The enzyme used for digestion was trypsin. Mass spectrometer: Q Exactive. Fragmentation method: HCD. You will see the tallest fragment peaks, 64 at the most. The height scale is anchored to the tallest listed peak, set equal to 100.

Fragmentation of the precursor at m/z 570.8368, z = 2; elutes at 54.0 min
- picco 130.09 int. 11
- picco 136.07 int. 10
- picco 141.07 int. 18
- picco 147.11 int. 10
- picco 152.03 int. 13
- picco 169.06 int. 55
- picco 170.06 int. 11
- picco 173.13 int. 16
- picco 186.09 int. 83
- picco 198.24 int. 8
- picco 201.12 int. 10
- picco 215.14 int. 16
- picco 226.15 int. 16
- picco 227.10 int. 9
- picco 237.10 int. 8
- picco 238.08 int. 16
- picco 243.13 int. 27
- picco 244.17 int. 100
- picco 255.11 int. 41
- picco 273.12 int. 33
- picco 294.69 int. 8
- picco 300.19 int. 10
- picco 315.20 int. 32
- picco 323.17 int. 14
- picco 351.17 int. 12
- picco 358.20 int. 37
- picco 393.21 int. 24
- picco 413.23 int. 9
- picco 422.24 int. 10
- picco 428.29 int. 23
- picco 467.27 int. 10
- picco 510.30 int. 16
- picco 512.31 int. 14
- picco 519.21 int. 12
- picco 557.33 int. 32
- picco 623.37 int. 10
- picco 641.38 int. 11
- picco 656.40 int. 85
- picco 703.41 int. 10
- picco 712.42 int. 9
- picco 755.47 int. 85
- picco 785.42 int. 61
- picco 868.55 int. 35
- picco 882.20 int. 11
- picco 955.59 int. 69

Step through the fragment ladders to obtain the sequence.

The precursor m/z of 570.8368 at charge 2+ translates to a neutral mass of 1139.659 Da.

Start at 19.018 (water plus a proton) and follow the y series from the C-terminus:
y1 147.11: +128.09 = K
y2 244.17: +97.06 = P
y3 315.20: +71.03 = A
y4 428.29: +113.09 = L/I
y5 557.33: +129.04 = E
y6 656.40: +99.07 = V
y7 755.47: +99.07 = V
y8 868.55: +113.08 = L/I
y9 955.59: +87.04 = S
Step from the final y ion to the whole peptide (MH+): 185.08 = a gap, perhaps A + N, or G + Q

Stepping through the b ions from the N-terminus, beginning from a proton (1.007):
b2 186.09: +185.08 = a gap, perhaps A + N, or G + Q
b3 273.12: +87.03 = S

From these steps alone: <gap 185.08>SLVVELAPK. I and L are not distinguished.

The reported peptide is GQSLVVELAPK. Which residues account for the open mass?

GQ weighs 185.080, for the gap of 185.08.
Total: 1139.655 Da calculated, 1139.659 Da from the precursor.

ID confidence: confident, 99%
Marked peaks:
y1 147.11
y2 244.17
y3 315.20
y4 428.29
y5 557.33
y6 656.40
y7 755.47
y8 868.55
y9 955.59
b2 186.09
b3 273.12
y1-NH3 130.09
y2-H2O 226.15
b2-NH3 169.06
b3-H2O 255.11
internal SL-CO 173.13
internal SL 201.12
internal EL-CO 215.14
internal EL 243.13
internal SLV 300.19